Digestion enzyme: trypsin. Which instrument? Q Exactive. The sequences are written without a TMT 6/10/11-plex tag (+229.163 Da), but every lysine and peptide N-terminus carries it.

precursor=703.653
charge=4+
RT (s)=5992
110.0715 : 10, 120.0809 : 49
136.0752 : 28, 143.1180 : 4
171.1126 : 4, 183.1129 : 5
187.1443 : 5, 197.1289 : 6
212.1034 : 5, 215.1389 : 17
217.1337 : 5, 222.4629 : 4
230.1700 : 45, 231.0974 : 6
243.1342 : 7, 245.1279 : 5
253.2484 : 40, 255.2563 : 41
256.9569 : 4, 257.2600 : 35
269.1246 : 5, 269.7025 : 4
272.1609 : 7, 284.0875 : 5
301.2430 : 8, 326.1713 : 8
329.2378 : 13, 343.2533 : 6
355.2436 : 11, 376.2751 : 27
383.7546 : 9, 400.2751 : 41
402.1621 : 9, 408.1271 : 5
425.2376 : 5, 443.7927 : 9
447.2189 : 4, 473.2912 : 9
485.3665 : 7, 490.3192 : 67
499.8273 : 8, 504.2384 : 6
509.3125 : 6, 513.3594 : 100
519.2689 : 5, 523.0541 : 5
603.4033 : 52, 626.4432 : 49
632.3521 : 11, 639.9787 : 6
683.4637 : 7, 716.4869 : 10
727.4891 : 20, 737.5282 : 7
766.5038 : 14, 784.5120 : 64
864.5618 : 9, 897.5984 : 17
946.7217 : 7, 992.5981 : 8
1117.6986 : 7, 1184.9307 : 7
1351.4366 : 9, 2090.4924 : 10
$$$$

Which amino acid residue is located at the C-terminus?
Residue: lysine (K).

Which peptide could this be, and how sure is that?
#1 VALITGITGQDGSYLTEFLLNK (near certain, 99%)

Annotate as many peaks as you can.
376.2751: y1; 490.3192: y2; 603.4033: y3; 716.4869: y4; 992.5981: y6; 329.2378: b1; 400.2751: b2; 513.3594: b3; 626.4432: b4; 727.4891: b5; 784.5120: b6; 897.5984: b7; 473.2912: y2-NH3; 766.5038: b6-H2O; 301.2430: a1; 485.3665: a3; 143.1180: internal GI-CO; 171.1126: internal GI; 187.1443: internal IT-CO; 197.1289: internal IT-H2O; 215.1389: internal IT; 231.0974: internal TE; 272.1609: internal ITG; 402.1621: internal TGQD; 120.0809: F immonium; 136.0752: Y immonium; 230.1700: intact tag

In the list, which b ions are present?
b1, b2, b3, b4, b5, b6 and b7.

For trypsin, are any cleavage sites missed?
Zero missed sites.

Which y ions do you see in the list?
y1, y2, y3, y4 and y6.